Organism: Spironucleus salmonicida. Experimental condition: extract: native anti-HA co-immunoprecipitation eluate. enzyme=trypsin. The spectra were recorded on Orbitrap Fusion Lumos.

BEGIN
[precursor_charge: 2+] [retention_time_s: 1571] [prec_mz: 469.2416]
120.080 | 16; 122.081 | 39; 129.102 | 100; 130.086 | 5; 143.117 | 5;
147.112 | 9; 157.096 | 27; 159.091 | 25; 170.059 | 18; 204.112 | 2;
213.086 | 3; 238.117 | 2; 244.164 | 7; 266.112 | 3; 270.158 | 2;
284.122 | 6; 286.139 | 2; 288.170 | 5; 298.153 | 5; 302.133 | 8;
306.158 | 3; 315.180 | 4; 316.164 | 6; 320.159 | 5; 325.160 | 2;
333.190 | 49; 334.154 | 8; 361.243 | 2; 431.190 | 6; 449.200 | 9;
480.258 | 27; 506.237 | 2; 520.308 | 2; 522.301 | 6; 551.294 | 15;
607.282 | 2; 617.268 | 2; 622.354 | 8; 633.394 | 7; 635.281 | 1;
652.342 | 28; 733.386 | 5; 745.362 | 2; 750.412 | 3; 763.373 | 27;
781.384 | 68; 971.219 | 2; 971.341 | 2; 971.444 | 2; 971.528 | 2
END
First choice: GVETAFWK
P(correct): 0.99
Modified residues: none
Elemental formula: C45H64N10O12
Calculated mass: 936.4705 Da
Precursor error: -2.0 ppm
Matched intensity: 76%
Labelled peaks: immonium F 120.080, a2 129.102, y1-NH3 130.086, y1 147.112, b2 157.096, immonium W 159.091, ETA-H2O internal 284.122, b3 286.139, ETA internal 302.133, FW-CO internal 306.158, y2-H2O 315.180, y2-NH3 316.164, TAF internal 320.159, y2 333.190, FW internal 334.154, ETAF internal 449.200, y3 480.258, TAFW internal 506.237, y4 551.294, y5 652.342, y6-H2O 763.373, y6 781.384